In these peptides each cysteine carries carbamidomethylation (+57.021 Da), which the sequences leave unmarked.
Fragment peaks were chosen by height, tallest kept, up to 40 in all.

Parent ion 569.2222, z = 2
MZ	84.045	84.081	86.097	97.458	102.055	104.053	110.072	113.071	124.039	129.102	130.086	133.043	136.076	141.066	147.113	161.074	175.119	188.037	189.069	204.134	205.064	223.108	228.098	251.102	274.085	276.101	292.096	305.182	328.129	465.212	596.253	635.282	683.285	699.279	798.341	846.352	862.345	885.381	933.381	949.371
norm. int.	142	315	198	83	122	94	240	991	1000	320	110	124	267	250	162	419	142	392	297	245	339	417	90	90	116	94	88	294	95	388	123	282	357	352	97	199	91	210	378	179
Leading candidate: GM(+15.99)SYSMCTGK
Confidence: almost certain, 99%
Mods: oxidation on M2 | Formula: C44H72N12O17S3 | Mass error: -0.2 ppm
Identified fragments:
imm(K-NH3) 84.081
imm(M) 104.053
y1-H2O+ 129.102
y1-NH3+ 130.086
imm(C(cam)) 133.043
imm(Y) 136.076
b2-CH4SO+ 141.066
y1+ 147.113
y2+ 204.134
b2+ 205.064
b3-CH4SO+ 228.098
b3-H2O+ 274.085
b3+ 292.096
y3+ 305.182
y4+ 465.212
y5+ 596.253
y6+ 683.285
y7+ 846.352
y8+ 933.381

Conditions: Organisms in this study: Aedes aegypti and Dengue virus. The sample was digested using trypsin.